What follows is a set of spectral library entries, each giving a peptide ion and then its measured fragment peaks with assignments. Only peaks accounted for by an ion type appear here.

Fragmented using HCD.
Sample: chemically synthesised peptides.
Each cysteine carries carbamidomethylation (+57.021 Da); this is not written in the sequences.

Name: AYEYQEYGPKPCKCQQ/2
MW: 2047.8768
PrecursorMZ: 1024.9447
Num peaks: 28
207.112 19 a2
235.106 33 b2
257.126 11 y2-H2O
364.148 40 b3
418.139 12 y3-NH3
421.172 15 internal EYQ
435.165 23 y3
527.213 15 b4
563.264 11 y4
633.297 11 y10(2+)
753.316 14 y12-NH3(2+)
761.844 19 y12(2+)
784.320 29 b6
820.344 73 y6
834.859 16 y13-NH3(2+)
843.374 45 y13(2+)
898.889 21 y14-H2O(2+)
907.898 45 y14(2+)
947.385 20 b7
951.911 49 b15(2+)
1015.944 26 parent-H2O(2+)
1016.431 100 parent-NH3(2+)
1045.495 33 y8
1102.509 69 y9
1229.554 13 b10
1265.578 42 y10
1394.613 31 y11
1614.737 23 b13
ID confidence: confident, 99%

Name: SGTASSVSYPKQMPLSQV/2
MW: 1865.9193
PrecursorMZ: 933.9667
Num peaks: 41
216.098 35 internal SQ
228.098 12 b3-H2O
228.134 22 y2-H2O
229.118 15 y2-NH3
246.110 13 b3
246.144 20 y2
299.135 20 b4-H2O
316.150 10 y3-NH3
317.146 11 b4
333.177 26 y3
386.165 16 b5-H2O
404.178 13 b5
426.234 13 internal PLSQ
473.200 15 b6-H2O
491.208 6 b6
526.282 7 y5-NH3
543.313 83 y5
562.281 6 a7
572.268 35 b7-H2O
590.282 11 b7
659.296 13 b8-H2O
674.357 15 y6
677.305 9 b8
695.392 20 internal PKQMPL
802.397 7 y7
822.362 19 b9-H2O
840.382 9 b9
924.950 7 parent-H2O(2+)
925.460 10 parent-NH3(2+)
1010.536 10 y9-NH3
1027.561 100 y9
1190.622 26 y10
1193.584 11 b12
1260.634 6 y11-NH3
1277.657 59 y11
1324.626 49 b13
1376.705 11 y12
1463.750 12 y13
1534.759 18 b15
1550.777 11 y14
1621.804 9 b16
ID confidence: confident, 99%

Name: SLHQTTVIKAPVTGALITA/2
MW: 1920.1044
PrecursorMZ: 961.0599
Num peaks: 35
110.071 43 imm. H
169.133 23 internal PV-CO
191.103 33 y2
197.127 15 internal PV
215.140 21 internal IT
230.114 25 internal QT
242.150 22 internal GAL
266.124 34 internal HQ
268.165 16 internal APV
298.175 28 internal PVT
320.171 34 b3-H2O
338.182 95 b3
343.196 29 internal TGAL
426.234 38 internal PVTGA
466.240 68 b4
539.317 39 internal PVTGAL
549.277 17 b5-H2O
567.289 51 b5
650.327 34 b6-H2O
668.330 33 b6
680.376 16 b13-NH3(2+)
717.414 27 b14(2+)
743.922 21 b15-H2O(2+)
749.395 70 b7-H2O
752.926 98 b15(2+)
767.405 65 b7
800.458 18 b16-H2O(2+)
809.469 69 b16(2+)
862.483 15 b8-H2O
880.487 100 b8
1008.575 21 b9
1061.612 29 b10-H2O
1079.616 52 b10
1275.741 15 b12
1504.835 14 b15
ID confidence: confident, 99%

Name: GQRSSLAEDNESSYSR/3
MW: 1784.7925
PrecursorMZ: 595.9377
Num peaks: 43
136.076 17 imm. Y
158.092 8 a2
173.092 9 internal AE-CO
175.119 22 y1
201.087 12 internal AE
223.107 7 internal SY-CO
226.082 6 internal NE-H2O
227.066 10 internal ED-H2O
230.077 7 internal DN
244.094 6 internal NE
245.078 5 internal ED
245.124 16 y2-NH3
251.101 4 internal SY
262.151 21 y2
316.113 5 internal AED
341.108 5 internal EDN-H2O
342.188 11 b3
359.122 4 internal EDN
408.187 9 y3-NH3
425.214 25 y3
488.258 10 a5
498.242 7 b5-H2O
512.246 52 y4
516.252 25 b5
581.268 9 y5-H2O
582.257 4 y5-NH3
599.277 100 y5
601.342 44 a6
629.336 47 b6
672.379 31 a7
700.373 47 b7
710.309 13 y6-H2O
728.321 27 y6
801.422 15 a8
825.337 9 y7-NH3
829.417 19 b8
842.363 21 y7
940.365 12 y8-NH3
944.443 27 b9
957.391 15 y8
1058.486 6 b10
1069.409 10 y9-NH3
1086.430 6 y9
ID confidence: confident, 99%